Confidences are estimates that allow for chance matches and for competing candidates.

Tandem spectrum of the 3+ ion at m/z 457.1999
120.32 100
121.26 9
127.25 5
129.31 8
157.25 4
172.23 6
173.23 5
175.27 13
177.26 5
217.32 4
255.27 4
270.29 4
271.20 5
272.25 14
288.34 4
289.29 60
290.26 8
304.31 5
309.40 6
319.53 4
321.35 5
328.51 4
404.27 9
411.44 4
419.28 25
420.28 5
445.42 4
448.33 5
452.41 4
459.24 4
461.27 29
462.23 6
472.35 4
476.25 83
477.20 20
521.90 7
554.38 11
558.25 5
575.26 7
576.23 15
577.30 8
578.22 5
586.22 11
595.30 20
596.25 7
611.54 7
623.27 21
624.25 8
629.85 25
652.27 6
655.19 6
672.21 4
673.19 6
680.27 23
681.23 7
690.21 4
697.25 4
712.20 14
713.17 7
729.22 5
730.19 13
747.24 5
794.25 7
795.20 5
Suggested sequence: RFDGFGNN[Deamidated]GDNR, likely; or RFDGFGN[Deamidated]NGDNR, unlikely
The peaks do not settle the modification site.
From protein: Eukaryotic initiation factor 4B (eIF4B, Q7PLL3); Species: Drosophila melanogaster; Precursor neutral mass: 1368.578 Da
Peak identities under the best match: 120.32: immonium F; 175.27: y1; 272.25: y2-NH3; 289.29: y2; 304.31: b2; 404.27: y3; 419.28: b3; 420.28: b3 isotope; 461.27: y4; 462.23: y4 isotope; 476.25: b4 or y9++; 558.25: y5-H2O; 576.23: y5; 595.30: a5; 623.27: b5; 624.25: b5 isotope; 680.27: b6; 681.23: b6 isotope; 690.21: y6; 747.24: y7

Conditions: Species in the dataset: Drosophila melanogaster and Homo sapiens. The sample: strain: S2. Protein digestion was performed with trypsin. MS used: Orbitrap Fusion. Fragment masses are of low resolution, good to about 0.5 m/z.